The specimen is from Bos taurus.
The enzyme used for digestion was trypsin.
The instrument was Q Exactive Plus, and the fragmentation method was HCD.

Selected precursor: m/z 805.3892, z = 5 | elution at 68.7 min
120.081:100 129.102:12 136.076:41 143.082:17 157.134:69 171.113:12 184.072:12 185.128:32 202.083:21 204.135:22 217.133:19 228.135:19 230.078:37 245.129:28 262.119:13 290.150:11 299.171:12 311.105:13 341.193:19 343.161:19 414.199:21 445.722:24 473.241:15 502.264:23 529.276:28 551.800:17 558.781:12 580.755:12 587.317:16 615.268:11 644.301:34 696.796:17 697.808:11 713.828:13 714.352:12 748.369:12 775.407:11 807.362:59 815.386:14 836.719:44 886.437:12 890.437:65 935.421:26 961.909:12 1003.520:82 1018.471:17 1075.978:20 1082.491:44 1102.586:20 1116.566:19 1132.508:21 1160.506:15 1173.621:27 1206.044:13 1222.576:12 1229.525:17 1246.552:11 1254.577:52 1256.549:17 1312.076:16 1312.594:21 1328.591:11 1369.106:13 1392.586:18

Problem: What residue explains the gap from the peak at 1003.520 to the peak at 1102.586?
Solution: The spacing of 99.066 matches valine (V), whose residue mass is 99.068.

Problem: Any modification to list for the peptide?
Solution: Yes. On the peptide: oxidation on M26.

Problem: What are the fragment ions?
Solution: {"204.135": "y2 +GK", "341.193": "y3 +H", "529.276": "y5 +ST", "644.301": "y6 +D", "807.362": "y7 +Y", "935.421": "y8 +Q", "1082.491": "y9 +F", "1229.525": "y10 +M[Oxidation]", "615.268": "y10²⁺", "1392.586": "y11 +Y", "696.796": "y11²⁺", "961.909": "y15²⁺", "1075.978": "y17²⁺ +DL", "1132.508": "y18²⁺ +I", "1206.044": "y19²⁺ +F", "1254.577": "y20²⁺ +P", "836.719": "y20³⁺", "1312.076": "y21²⁺ +D", "1369.106": "y22²⁺ +N", "143.082": "b2 +AA", "290.150": "b3 +F", "775.407": "b8", "890.437": "b9 +D", "445.722": "b9²⁺", "1003.520": "b10 +I", "502.264": "b10²⁺", "1102.586": "b11 +V", "551.800": "b11²⁺", "1173.621": "b12 +A", "587.317": "b12²⁺", "129.102": "y1-H2O", "1328.591": "y11-CH4SO", "1222.576": "y20-CH4SO²⁺", "157.134": "internal AI-CO", "171.113": "internal VA", "184.072": "internal NS-H2O", "185.128": "internal AI", "202.083": "internal NS", "217.133": "internal PF-CO", "228.135": "internal IN", "230.078": "internal ND", "245.129": "internal PF", "262.119": "internal FN", "299.171": "internal AIN", "311.105": "internal YM[Oxidation]", "343.161": "internal IND", "414.199": "internal AIND", "473.241": "internal DPFI", "120.081": "F immonium", "136.076": "Y immonium"}

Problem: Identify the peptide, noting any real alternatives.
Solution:
1. AAFNSGKVDIVAINDPFIDLHYMVYM[Oxidation]FQYDSTHGK, 0.99